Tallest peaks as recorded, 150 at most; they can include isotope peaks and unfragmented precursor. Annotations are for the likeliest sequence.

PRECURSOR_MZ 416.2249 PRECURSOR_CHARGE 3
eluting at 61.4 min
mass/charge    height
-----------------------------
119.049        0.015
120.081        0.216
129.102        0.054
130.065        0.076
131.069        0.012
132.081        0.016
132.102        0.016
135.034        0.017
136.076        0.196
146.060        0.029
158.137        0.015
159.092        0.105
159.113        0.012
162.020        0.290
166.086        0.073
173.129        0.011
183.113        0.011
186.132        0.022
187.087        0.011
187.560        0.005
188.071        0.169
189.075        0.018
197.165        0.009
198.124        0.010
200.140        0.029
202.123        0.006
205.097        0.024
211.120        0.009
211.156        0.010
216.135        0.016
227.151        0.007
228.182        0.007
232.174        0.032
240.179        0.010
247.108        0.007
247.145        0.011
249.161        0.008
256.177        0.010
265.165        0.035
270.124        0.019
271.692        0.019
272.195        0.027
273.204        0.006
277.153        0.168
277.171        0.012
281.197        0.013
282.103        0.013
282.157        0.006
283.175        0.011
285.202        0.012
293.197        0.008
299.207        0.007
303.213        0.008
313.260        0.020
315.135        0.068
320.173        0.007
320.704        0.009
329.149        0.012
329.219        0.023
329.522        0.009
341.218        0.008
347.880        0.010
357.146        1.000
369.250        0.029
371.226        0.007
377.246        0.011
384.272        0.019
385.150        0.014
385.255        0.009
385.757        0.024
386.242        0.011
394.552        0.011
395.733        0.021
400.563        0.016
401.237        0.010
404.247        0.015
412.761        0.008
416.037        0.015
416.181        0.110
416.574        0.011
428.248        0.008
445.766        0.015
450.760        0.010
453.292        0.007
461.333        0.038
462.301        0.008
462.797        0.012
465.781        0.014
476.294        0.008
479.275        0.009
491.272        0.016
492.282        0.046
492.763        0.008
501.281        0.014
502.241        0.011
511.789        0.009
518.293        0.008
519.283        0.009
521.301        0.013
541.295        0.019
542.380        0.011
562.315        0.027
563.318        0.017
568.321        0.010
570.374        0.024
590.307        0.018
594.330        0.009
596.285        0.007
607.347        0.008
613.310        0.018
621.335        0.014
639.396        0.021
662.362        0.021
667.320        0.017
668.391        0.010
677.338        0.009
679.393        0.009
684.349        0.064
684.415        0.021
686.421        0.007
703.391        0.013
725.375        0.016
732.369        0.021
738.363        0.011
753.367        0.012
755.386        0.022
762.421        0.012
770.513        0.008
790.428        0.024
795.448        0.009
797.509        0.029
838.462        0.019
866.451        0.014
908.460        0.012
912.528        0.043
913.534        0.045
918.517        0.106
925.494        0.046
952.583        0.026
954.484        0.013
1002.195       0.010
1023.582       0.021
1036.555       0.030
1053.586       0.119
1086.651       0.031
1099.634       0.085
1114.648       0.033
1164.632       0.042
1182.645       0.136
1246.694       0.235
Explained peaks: 166.086 [y1], 329.149 [y2], 613.310 [y4], 684.349 [y5], 755.386 [y6], 216.135 [b2], 329.219 [b3], 492.282 [b4], 395.733 [b7(2+)], 918.517 [b8], 541.295 [b9(2+)], 596.285 [y4-NH3], 667.320 [y5-NH3], 738.363 [y6-NH3], 198.124 [b2-H2O], 450.760 [b8-H2O(2+)], 120.081 [imm. F], 136.076 [imm. Y]
Top candidate: KSLYAARQYF
Estimated confidence: 99%
Molecular formula: C59H87N15O15; Theoretical neutral mass: 1245.6506 Da; Bond coverage: 8 of 9; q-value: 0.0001; Taxon: Homo sapiens; Observed mass: 1245.653 Da; Stretches of unproven order: K1-S2
Likely interfering peptide: RVKSVNLDQW/3 at m/z 415.56, with 205.097 [y1], 256.177 [b2], 384.272 [b3], 570.374 [b5], 684.415 [b6], 912.528 [b8]

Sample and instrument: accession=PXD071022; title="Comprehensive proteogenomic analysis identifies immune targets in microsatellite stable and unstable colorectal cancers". Organism(s): Homo sapiens. Conditions of this sample: material: primary tumor tissue (colon); clinical group: colorectal adenocarcinoma; extract: HLA class I peptides (W6/32 immunoprecipitation). Peptides analyzed as is, no protease digest. Note that the instrument was Orbitrap Ascend.